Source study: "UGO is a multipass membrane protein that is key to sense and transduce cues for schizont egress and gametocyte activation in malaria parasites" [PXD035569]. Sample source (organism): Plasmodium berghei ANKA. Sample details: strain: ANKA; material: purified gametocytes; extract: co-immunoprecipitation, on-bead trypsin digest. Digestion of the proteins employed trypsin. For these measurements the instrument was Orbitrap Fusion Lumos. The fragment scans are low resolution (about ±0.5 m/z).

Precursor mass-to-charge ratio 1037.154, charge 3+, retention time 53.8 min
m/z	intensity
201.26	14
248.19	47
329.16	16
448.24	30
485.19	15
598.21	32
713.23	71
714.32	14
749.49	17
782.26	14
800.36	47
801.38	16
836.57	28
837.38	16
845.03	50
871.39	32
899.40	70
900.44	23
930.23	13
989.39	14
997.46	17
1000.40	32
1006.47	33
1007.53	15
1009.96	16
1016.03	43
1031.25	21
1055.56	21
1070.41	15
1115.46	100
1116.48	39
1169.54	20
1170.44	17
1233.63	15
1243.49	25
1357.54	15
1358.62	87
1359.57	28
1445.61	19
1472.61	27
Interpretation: [+57.0215]-RDGVLDSVTDQDSKDSTYSM[+15.9949]SSTLSLTK [about even]; or RD[+57.0215]GVLDSVTDQDSKDSTYSM[+15.9949]SSTLSLTK [less likely]
Observed mass: 3108.440 Da
What each peak is (top candidate):
248.19 → y2
329.16 → b2
448.24 → y4
485.19 → b4
598.21 → b5
713.23 → b6
714.32 → b6 13C
749.49 → y7
782.26 → b7-18
800.36 → b7
801.38 → b7 13C
836.57 → y8
837.38 → y8 13C
845.03 → b15^2
899.40 → b8
900.44 → b8 13C
989.39 → y18-17^2 or y18-18^2
1000.40 → b9
1031.25 → prec-18^3
1070.41 → y10
1115.46 → b10
1116.48 → b10 13C
1233.63 → y11
1243.49 → b11
1358.62 → b12
1359.57 → b12 13C
1445.61 → b13